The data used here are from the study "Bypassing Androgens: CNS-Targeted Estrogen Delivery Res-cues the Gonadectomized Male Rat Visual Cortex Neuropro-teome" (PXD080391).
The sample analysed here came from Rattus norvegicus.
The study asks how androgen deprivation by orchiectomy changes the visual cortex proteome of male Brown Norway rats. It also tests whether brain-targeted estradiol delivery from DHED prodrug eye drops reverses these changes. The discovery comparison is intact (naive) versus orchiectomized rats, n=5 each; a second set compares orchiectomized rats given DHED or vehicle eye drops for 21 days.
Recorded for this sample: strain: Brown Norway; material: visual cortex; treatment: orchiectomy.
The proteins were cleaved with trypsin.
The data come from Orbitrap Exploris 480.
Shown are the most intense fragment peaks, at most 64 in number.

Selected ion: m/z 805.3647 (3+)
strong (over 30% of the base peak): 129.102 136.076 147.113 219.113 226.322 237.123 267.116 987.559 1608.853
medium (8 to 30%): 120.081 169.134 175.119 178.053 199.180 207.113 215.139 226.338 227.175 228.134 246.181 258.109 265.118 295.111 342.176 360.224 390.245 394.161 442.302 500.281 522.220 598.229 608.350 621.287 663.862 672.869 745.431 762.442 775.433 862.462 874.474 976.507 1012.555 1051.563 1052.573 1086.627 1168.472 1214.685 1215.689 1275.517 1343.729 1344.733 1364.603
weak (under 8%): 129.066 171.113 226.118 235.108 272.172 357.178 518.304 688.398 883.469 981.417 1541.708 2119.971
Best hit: YMSFTDKSAEDYNSSNTLNVK (confident, 99%)
Mods: none | Elemental formula: C103H156N26O39S | Monoisotopic mass: 2413.0744 Da | Cleavages seen: 10 of 20 | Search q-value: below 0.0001 | Protein: Serine/threonine-protein kinase PAK 1 (Pak1, P35465) | Organism: Rattus norvegicus | Precursor neutral mass: 2413.072 Da | Residues whose order the peaks leave open: Y1-M2, S3-K7, S8-D11, N16-L18
Annotated peaks: [(136.076, "immonium Y"), (267.116, "a2"), (129.102, "y1-H2O"), (147.113, "y1"), (862.462, "y8"), (120.081, "immonium F"), (295.111, "b2"), (976.507, "y9"), (246.181, "y2"), (775.433, "y7"), (360.224, "y3"), (1275.517, "b11"), (1541.708, "y14"), (2119.971, "y19"), (688.398, "y6")]